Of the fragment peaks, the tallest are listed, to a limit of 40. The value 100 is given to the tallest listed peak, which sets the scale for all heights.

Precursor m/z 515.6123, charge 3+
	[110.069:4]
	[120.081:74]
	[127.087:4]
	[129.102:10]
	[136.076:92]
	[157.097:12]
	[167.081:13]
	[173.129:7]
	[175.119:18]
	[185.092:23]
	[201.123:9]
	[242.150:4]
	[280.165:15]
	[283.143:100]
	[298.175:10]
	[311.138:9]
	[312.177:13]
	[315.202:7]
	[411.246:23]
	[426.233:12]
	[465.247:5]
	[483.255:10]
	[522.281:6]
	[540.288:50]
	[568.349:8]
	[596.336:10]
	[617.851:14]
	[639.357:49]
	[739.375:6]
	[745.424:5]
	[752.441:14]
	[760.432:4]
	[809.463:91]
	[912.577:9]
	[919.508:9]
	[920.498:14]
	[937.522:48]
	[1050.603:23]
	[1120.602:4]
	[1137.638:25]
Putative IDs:
  FYPSLQGLVEVHR | very high, 99%
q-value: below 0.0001
Protein match: Uncharacterized protein (SMACR_03336, A0A8S8ZG01)
Location: 494-506
Order not fixed by the main ion series: F1-Y2
Fragment matches:
y1	175.119
y2	312.177
y3	411.246
y4	540.288
y5	639.357
y6	752.441
y7	809.463
y8	937.522
y9	1050.603
y10	1137.638
y11++	617.851
b2	311.138
y4-H2O	522.281
y8-H2O	919.508
y8-NH3	920.498
y10-NH3	1120.602
a2	283.143
int PS-CO	157.097
int PS-H2O	167.081
int SL-CO	173.129
int PS	185.092
int SL	201.123
int LQ	242.150
int PSL-H2O	280.165
int PSL	298.175
int PSLQ	426.233
int VEVH	465.247
int PSLQG	483.255
int PSLQGL	596.336
H immonium	110.069
F immonium	120.081
Y immonium	136.076

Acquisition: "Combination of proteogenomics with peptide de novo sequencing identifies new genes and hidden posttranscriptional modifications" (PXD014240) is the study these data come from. The sample originates from Sordaria macrospora. Experimental condition: strain: R19027 (wild type); genotype: wild type; genome: PRJNA391581; material: mycelium; time: 7 days; medium: BMM liquid medium; method: trypsin digestion, pH 8. Cleavage enzyme: trypsin.